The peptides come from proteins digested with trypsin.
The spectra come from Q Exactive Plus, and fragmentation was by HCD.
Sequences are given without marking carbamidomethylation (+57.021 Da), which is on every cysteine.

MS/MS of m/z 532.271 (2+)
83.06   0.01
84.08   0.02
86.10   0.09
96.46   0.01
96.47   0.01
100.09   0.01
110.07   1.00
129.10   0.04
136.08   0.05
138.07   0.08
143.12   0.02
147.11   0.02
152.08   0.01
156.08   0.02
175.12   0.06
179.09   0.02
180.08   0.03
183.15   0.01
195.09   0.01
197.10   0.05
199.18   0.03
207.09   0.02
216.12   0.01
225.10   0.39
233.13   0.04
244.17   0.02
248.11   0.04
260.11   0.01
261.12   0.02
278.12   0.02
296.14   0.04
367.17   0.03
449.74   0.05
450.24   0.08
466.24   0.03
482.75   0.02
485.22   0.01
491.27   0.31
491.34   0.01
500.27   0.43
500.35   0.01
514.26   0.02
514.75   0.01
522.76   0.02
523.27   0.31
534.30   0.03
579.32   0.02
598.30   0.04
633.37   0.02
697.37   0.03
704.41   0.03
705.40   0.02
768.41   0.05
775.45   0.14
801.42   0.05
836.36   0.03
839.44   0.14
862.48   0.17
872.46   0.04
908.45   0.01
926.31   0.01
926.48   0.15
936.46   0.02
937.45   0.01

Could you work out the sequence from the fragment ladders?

The neutral mass is 1062.527 Da for the 2+ precursor at m/z 532.271.

The y ions, taken from the C-terminus, build up from water plus a proton (19.018):
y1 175.12: +156.10 = R
y3 485.22: +310.10 = maybe M(+15.99) + Y; order not shown
y4 598.30: +113.08 = L/I
y5 697.37: +99.07 = V
y6 768.41: +71.04 = A
y7 839.44: +71.03 = A
y8 926.48: +87.04 = S
From the final y ion to the full peptide (MH+): 137.05 = H

From a start of one proton (1.007), the b ions read from the N-terminal end:
b2 225.10: +224.09 = maybe H + S; order not shown
b3 296.14: +71.04 = A
b4 367.17: +71.03 = A
b5 466.24: +99.07 = V
b6 579.32: +113.08 = L/I
Remainder from the last b ion to MH+ minus water: 466.20 = unidentified residues

So far the sequence reads HSAAVL[310.10 Da]R, with masses in place of the unread parts. Read L as L or I.

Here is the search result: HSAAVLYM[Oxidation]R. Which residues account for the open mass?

310.10 Da is YM[Oxidation], whose residues add up to 310.099.
Its calculated mass is 1062.528 Da, and the precursor gives 1062.527.

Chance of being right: 99%
Peaks accounted for:
| m/z | ion |
|---|---|
| 86.10 | imm L/I |
| 110.07 | imm H |
| 136.08 | imm Y |
| 175.12 | y1 |
| 197.10 | a2 |
| 207.09 | b2-H2O |
| 225.10 | b2 |
| 278.12 | b3-H2O |
| 296.14 | b3 |
| 367.17 | b4 |
| 466.24 | b5 |
| 485.22 | y3 |
| 500.27 | p-CH4SO++ |
| 523.27 | p-H2O++ |
| 579.32 | b6 |
| 598.30 | y4 |
| 633.37 | y5-CH4SO |
| 697.37 | y5 |
| 704.41 | y6-CH4SO |
| 768.41 | y6 |
| 775.45 | y7-CH4SO |
| 839.44 | y7 |
| 862.48 | y8-CH4SO |
| 926.48 | y8 |